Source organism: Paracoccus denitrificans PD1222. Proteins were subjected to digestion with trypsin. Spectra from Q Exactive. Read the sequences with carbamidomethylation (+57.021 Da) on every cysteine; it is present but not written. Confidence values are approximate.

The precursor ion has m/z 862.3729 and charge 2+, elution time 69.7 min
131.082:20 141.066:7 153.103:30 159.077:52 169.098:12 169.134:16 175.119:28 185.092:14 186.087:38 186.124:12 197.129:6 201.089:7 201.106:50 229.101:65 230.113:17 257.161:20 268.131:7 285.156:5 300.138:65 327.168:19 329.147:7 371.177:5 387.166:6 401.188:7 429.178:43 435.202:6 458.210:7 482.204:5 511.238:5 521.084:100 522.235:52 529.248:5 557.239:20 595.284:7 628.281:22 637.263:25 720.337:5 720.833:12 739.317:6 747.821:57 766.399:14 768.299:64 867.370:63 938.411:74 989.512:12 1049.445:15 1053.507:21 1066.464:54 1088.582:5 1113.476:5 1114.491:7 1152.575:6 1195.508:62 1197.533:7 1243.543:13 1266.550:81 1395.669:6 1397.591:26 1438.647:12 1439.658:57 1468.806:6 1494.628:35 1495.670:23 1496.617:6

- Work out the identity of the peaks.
  175.12 → y1
435.20 → y3
522.24 → y4
637.26 → y5
768.30 → y6
867.37 → y7
938.41 → y8
1066.46 → y9
1195.51 → y10
1266.55 → y11
1397.59 → y12
1494.63 → y13
747.82 → y13++
159.08 → b2
230.11 → b3
327.17 → b4
458.21 → b5
529.25 → b6
1049.45 → y9-NH3
739.32 → y13-NH3++
141.07 → b2-H2O
511.24 → b6-H2O
131.08 → a2
169.10 → internal AP
201.09 → internal AE
201.11 → internal PM-CO
229.10 → internal PM
300.14 → internal APM
329.15 → internal AEQ
371.18 → internal AAPM
429.18 → internal PMAE
557.24 → internal PMAEQ
628.28 → internal PMAEQA

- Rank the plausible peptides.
  SAAPMAEQAVMDSMER (high, 99%)